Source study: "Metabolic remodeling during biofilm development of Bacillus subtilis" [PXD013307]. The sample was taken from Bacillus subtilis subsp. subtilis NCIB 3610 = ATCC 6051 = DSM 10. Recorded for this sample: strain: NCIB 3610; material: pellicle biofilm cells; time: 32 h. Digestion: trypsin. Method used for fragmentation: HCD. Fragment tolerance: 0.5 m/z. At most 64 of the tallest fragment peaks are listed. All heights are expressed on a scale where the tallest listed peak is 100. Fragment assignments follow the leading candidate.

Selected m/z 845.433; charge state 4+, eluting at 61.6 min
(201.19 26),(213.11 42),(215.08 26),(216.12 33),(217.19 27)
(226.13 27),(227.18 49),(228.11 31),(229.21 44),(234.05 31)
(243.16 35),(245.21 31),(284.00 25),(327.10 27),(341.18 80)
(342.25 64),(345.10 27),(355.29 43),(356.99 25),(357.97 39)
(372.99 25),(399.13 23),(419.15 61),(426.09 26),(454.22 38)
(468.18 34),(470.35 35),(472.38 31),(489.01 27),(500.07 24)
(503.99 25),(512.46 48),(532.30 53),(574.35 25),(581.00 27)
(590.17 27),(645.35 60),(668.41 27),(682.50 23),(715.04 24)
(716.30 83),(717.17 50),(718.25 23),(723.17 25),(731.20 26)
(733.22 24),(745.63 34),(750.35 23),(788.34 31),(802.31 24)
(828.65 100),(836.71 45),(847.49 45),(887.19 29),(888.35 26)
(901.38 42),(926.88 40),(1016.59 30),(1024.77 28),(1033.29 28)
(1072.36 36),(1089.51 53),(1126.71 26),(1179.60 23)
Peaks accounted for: 227.18 (b2), 234.05 (y2), 341.18 (b3), 419.15 (y4), 454.22 (b4), 532.30 (y5), 590.17 (y11++), 645.35 (y6), 716.30 (y7), 717.17 (y7 iso1), 901.38 (y9), 1089.51 (y30+++), 1179.60 (y11)
Proposed sequence: IINIVGNLWKEPGANMFTNSMM(ox)NAALINASK (35%); or IINIVGNLWKEPGANMFTNSM(ox)MNAALINASK (30%); or IINIVGNLWKEPGANM(ox)FTNSMMNAALINASK (25%)
Organism: Bacillus subtilis